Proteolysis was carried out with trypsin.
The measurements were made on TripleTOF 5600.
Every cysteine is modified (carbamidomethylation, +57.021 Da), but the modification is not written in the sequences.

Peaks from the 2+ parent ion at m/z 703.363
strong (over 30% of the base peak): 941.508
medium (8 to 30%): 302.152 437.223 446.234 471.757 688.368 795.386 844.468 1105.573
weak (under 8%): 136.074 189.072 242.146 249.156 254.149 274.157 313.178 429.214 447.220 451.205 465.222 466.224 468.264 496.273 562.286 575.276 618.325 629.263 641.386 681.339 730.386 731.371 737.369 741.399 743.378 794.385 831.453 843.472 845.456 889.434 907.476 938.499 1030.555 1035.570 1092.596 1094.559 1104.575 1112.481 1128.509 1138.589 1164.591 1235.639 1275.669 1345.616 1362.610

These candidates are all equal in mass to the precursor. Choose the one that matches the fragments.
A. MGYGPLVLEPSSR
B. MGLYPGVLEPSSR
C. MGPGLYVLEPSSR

The peptide is MGLYPGVLEPSSR (B). Tally of matched b and y ions: 5 for A, 10 for B and 5 for C.

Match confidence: 99%
Fragment assignments: 136.07 immonium Y | 189.07 b2 | 274.16 a3 | 302.15 b3 | 429.21 y4-NH3 | 437.22 a4 | 446.23 y4 | 465.22 b4 | 575.28 y5 | 688.37 y6 | 831.45 b8 | 844.47 y8 | 941.51 y9 | 1104.58 y10